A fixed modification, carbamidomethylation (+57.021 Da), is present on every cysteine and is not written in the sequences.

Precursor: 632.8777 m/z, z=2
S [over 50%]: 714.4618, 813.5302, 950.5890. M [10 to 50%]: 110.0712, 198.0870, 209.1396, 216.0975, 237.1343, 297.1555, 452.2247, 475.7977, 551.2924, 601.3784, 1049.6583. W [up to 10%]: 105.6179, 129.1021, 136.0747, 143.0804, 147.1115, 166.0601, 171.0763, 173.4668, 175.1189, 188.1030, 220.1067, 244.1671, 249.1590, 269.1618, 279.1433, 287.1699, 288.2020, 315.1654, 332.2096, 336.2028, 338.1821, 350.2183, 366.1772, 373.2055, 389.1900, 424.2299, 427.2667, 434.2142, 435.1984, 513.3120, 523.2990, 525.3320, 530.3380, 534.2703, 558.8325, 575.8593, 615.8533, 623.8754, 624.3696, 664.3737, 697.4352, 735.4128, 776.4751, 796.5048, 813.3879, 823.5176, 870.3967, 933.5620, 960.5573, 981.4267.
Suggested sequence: NTVHVLAK(+114.04)LR
Reliability: near certain, 99%
Modifications: a diglycine remnant of ubiquitin on K8; Molecular formula: C55H97N19O15; Calculated monoisotopic mass: 1263.7412 Da; Intensity explained: 91%; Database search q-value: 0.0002; Organism: Mus musculus; Observed mass: 1263.741 Da
Explained peaks: 110.0712 [H immonium]; 175.1189 [y1]; 188.1030 [a2]; 198.0870 [b2-18]; 209.1396 [internal VH-28]; 216.0975 [b2]; 237.1343 [internal VH]; 287.1699 [a3]; 288.2020 [y2]; 297.1555 [b3-18]; 315.1654 [b3]; 336.2028 [internal VHV]; 338.1821 [internal TVH]; 350.2183 [internal HVL]; 424.2299 [a4]; 427.2667 [internal LAK(+114.04)]; 434.2142 [b4-18]; 435.1984 [b4-17]; 452.2247 [b4]; 475.7977 [y7(2+)]; 513.3120 [y3-17]; 523.2990 [a5]; 525.3320 [y8(2+)]; 530.3380 [y3]; 534.2703 [b5-17]; 551.2924 [b5]; 575.8593 [y9(2+)]; 601.3784 [y4]; 623.8754 [precursor-18(2+)]; 624.3696 [precursor-17(2+)]; 664.3737 [b6]; 697.4352 [y5-17]; 714.4618 [y5]; 735.4128 [b7]; 796.5048 [y6-17]; 813.5302 [y6]; 933.5620 [y7-17]; 950.5890 [y7]; 1049.6583 [y8]

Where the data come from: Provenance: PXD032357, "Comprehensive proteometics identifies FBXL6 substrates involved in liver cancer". Species: Mus musculus. The study asks how FBXL6 overexpression in hepatocytes drives hepatocellular carcinoma by profiling ubiquitinated proteins. Liver tissues were compared: normal liver, tumour-adjacent tissue and HCC tumours from Fbxl6 LSL;Alb-Cre and Alb-Cre mice, with two replicates per tissue group. Experimental condition: material: liver tissue; health: hepatocellular carcinoma. The peptides come from proteins digested with trypsin. Recorded with HCD fragmentation (instrument: Orbitrap Fusion).